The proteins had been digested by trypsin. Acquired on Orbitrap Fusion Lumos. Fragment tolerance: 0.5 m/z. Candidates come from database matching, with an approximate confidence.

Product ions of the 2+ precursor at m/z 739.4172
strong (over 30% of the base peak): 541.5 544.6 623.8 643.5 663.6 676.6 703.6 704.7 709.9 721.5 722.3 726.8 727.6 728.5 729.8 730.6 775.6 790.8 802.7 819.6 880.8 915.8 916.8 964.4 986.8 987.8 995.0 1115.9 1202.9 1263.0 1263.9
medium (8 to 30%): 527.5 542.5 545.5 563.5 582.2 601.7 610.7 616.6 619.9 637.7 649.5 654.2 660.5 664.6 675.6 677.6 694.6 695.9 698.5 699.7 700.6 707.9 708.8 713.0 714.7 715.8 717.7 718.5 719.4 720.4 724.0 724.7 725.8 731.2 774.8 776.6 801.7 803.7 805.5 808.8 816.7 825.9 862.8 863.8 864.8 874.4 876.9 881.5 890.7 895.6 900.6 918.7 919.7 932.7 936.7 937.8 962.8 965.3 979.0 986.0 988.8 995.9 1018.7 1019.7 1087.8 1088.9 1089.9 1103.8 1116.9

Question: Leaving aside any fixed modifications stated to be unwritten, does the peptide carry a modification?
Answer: No, there is none to report.

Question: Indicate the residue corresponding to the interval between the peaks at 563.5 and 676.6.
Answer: Difference 113.1, in line with leucine or isoleucine (L/I) (residue mass 113.1).

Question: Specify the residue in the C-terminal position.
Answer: It is lysine (K).

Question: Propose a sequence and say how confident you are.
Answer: SKFEALVSNLIEK, 0.99

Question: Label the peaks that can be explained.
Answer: 616.6 = y5 | 703.6 = y6 | 802.7 = y7 | 915.8 = y8 | 986.8 = y9 | 1115.9 = y10 | 1263.0 = y11 | 563.5 = b5 | 676.6 = b6 | 775.6 = b7 | 1202.9 = b11 | 677.6 = b6 13C | 704.7 = y6 13C | 776.6 = b7 13C | 803.7 = y7 13C | 916.8 = y8 13C | 987.8 = y9 13C | 1116.9 = y10 13C | 1263.9 = y11 13C

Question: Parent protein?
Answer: Uncharacterized protein (SELMODRAFT_176842, D8S4L9), residues 308 to 320.